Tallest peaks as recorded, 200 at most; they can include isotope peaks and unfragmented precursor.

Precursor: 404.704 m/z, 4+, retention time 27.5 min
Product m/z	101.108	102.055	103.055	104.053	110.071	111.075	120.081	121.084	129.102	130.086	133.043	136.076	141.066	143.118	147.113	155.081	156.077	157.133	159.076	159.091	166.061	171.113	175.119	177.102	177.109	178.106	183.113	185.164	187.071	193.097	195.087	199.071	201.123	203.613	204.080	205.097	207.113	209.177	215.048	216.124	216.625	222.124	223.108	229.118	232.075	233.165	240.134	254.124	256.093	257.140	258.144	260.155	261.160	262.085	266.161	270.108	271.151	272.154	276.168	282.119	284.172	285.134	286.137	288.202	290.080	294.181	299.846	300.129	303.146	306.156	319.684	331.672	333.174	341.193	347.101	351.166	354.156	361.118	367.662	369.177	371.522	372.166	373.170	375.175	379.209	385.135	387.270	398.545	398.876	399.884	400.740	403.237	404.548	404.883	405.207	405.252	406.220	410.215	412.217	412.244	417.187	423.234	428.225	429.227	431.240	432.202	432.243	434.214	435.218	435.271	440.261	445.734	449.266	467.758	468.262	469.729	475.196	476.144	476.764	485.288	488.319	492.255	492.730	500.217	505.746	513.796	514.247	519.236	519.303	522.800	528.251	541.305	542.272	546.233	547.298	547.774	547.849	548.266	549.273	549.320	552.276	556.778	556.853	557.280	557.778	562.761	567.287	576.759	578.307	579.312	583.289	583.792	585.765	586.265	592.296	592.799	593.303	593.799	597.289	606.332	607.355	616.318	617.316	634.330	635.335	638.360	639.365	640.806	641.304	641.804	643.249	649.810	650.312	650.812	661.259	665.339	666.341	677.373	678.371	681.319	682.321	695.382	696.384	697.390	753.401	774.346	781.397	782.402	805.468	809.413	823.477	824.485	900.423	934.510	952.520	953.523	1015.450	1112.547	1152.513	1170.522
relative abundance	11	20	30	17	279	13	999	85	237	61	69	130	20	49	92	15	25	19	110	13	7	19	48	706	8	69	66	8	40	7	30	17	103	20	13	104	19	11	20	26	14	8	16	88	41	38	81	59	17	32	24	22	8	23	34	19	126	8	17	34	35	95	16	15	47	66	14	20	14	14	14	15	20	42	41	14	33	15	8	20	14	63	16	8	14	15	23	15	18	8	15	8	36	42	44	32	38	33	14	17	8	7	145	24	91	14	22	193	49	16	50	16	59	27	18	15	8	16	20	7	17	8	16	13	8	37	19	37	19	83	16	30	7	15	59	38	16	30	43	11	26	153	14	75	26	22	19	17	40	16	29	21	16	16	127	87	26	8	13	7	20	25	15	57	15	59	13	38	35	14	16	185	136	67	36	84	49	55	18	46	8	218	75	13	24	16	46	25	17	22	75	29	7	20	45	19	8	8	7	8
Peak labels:
* 101.108 = imm(K)
* 102.055 = imm(E)
* 110.071 = imm(H)
* 111.075 = imm(H) 13C
* 120.081 = imm(F)
* 121.084 = imm(F) 13C
* 129.102 = y1-H2O
* 130.086 = y1-NH3
* 133.043 = imm(C(cam))
* 147.113 = y1
* 155.081 = int(GP)
* 159.076 = int(DA-CO)
* 177.102 = a2
* 178.106 = a2 13C
* 183.113 = int(LS-H2O)
* 187.071 = int(DA)
* 195.087 = int(GH)
* 201.123 = int(LS)
* 204.080 = int(AC(cam)-CO)
* 205.097 = b2
* 229.118 = int(LD)
* 232.075 = int(AC(cam))
* 233.165 = int(FL-CO)
* 240.134 = int(EK-H2O)
* 258.144 = int(EK)
* 261.160 = int(FL)
* 262.085 = int(C(cam)E-CO)
* 266.161 = y2-H2O
* 282.119 = int(SGH)
* 284.172 = y2
* 290.080 = int(C(cam)E)
* 319.684 = y6++
* 341.193 = y3
* 347.101 = int(DAC(cam))
* 361.118 = int(AC(cam)E)
* 371.522 = y10+++
* 410.215 = y4-H2O
* 412.217 = int(EKGP)
* 412.244 = y8++
* 428.225 = y4
* 429.227 = y4 13C
* 467.758 = y9-H2O++
* 468.262 = y9-H2O++ 13C
* 475.196 = int(C(cam)EKG)
* 476.144 = int(DAC(cam)E)
* 476.764 = y9++
* 492.255 = int(PLSGH)
* 541.305 = y5
* 547.774 = y10-H2O++
* 548.266 = y10-NH3++
* 556.778 = y10++
* 557.280 = y10++ 13C
* 557.778 = y10++ 13C2
* 583.289 = y11-H2O++
* 583.792 = y11-H2O++ 13C
* 592.296 = y11++
* 592.799 = y11++ 13C
* 593.303 = y11++ 13C2
* 593.799 = y11++ 13C3
* 638.360 = y6
* 639.365 = y6 13C
* 640.806 = y12-H2O++
* 641.304 = y12-H2O++ 13C
* 641.804 = y12-H2O++ 13C2
* 649.810 = y12++
* 650.312 = y12++ 13C
* 650.812 = y12++ 13C2
* 677.373 = y7-H2O
* 678.371 = y7-H2O 13C
* 695.382 = y7
* 696.384 = y7 13C
* 697.390 = y7 13C2
* 805.468 = y8-H2O
* 823.477 = y8
* 824.485 = y8 13C
* 934.510 = y9-H2O
* 952.520 = y9
* 953.523 = y9 13C
* 1112.547 = y10
Assignment: GFLDAC(cam)EKGPLSGHK (prob. 99%)
Modifications: carbamidomethylation on C6
Calculated monoisotopic mass: 1614.7824 Da
Cleavages seen: 13 of 14
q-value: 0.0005
Protein: Elongation factor G, mitochondrial (GFM1, Q96RP9)
Species: Homo sapiens
Likely co-fragmented peptide: NRYLSFHFK (3+, m/z 404.55): b2 271.151, y2 294.181, y3 431.240, b3 434.214, b4 547.298, y4 578.307, b5 634.330, y5 665.339, b6 781.397

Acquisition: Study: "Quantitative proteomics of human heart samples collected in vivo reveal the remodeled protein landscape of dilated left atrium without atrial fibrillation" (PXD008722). The sample comes from Homo sapiens. Sample conditions: material: right atrium biopsy; clinical group: mitral valve regurgitation; fraction: 6. Proteins were proteolysed with trypsin. Instrument and fragmentation method: Q Exactive, HCD.